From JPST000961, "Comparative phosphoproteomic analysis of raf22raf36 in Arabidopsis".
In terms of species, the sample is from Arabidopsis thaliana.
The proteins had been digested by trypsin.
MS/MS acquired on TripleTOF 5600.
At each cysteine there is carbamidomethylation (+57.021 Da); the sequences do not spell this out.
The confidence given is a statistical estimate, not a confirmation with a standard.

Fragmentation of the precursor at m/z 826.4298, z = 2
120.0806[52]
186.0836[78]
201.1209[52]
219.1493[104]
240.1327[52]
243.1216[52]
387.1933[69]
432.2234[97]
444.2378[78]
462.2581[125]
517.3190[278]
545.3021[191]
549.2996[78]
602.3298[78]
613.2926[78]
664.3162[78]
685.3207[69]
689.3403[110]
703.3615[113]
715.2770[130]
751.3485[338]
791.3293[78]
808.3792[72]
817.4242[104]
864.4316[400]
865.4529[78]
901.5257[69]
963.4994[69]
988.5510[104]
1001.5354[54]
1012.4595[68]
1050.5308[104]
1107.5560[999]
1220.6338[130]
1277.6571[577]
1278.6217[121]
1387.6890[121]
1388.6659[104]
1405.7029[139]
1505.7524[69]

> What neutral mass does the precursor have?
By the relation M = (m/z − 1.00728) × 2, M is 1650.845 Da.

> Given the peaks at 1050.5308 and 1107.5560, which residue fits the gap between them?
Subtraction gives 57.0252, which matches the residue mass of glycine (G) (57.0215).

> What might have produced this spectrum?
{"FVQGLGSVLSDSSLDK": "99%"}

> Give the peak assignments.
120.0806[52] [immonium F]
186.0836[78] [unknown]
201.1209[52] [unknown]
219.1493[104] [a(2)]
240.1327[52] [unknown]
243.1216[52] [unknown]
387.1933[69] [unknown]
432.2234[97] [b(4)]
444.2378[78] [unknown]
462.2581[125] [y(4)]
517.3190[278] [unknown]
545.3021[191] [b(5)]
549.2996[78] [unknown]
602.3298[78] [b(6)]
613.2926[78] [unknown]
664.3162[78] [y(6)]
685.3207[69] [unknown]
689.3403[110] [unknown]
703.3615[113] [y(14)++]
715.2770[130] [unknown]
751.3485[338] [y(7)]
791.3293[78] [unknown]
808.3792[72] [unknown]
817.4242[104] [parent-H2O++]
864.4316[400] [y(8)]
865.4529[78] [unknown]
901.5257[69] [b(9)]
963.4994[69] [y(9)]
988.5510[104] [b(10)]
1001.5354[54] [unknown]
1012.4595[68] [unknown]
1050.5308[104] [y(10)]
1107.5560[999] [y(11)]
1220.6338[130] [y(12)]
1277.6571[577] [unknown]
1278.6217[121] [unknown]
1387.6890[121] [y(14)-H2O]
1388.6659[104] [unknown]
1405.7029[139] [y(14)]
1505.7524[69] [b(15)]

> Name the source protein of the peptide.
Puromycin-sensitive aminopeptidase (MPA1, Q8H0S9), residues 607 to 622; it is shared, with other genes numbering 4.